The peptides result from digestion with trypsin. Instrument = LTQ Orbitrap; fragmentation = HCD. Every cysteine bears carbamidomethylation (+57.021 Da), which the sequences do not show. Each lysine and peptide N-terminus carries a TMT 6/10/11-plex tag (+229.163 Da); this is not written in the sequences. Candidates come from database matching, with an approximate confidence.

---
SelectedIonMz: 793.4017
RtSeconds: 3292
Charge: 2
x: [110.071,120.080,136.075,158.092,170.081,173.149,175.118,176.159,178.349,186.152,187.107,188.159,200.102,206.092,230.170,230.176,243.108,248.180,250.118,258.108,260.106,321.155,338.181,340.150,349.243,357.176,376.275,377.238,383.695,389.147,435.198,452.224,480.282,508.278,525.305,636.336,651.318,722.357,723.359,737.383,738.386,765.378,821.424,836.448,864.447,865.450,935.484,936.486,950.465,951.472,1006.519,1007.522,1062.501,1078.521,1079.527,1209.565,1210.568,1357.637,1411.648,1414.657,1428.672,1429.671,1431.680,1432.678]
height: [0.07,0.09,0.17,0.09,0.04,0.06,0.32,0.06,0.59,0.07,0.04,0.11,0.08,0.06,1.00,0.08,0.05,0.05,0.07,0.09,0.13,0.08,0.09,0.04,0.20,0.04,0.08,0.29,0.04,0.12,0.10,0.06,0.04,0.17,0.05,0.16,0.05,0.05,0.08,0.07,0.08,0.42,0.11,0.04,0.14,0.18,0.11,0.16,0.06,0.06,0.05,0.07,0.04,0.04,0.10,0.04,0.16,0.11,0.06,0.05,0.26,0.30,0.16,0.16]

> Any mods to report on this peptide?
No.

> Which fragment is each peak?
{"230.170": "whole tag", "765.378": "b4", "175.118": "y1", "377.238": "b1", "349.243": "a1", "508.278": "b2", "136.075": "immonium Y", "636.336": "b3", "864.447": "b5", "389.147": "MQE internal", "935.484": "b6", "821.424": "y7", "435.198": "y3-NH3", "120.080": "immonium F", "338.181": "y2", "158.092": "y1-NH3", "321.155": "y2-NH3", "737.383": "a4", "452.224": "y3", "951.472": "y8 isotope", "950.465": "y8", "651.318": "y5", "1006.519": "b7", "722.357": "y6", "836.448": "a5", "1078.521": "y9", "480.282": "a2", "1209.565": "y10", "357.176": "QEV internal"}

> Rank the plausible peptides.
FMQEVAAQNYR (0.99)

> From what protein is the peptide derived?
WD repeat-containing protein 81 (WDR81, Q562E7, Homo sapiens), residues 138 to 148 (other genes whose proteins hold it: 1).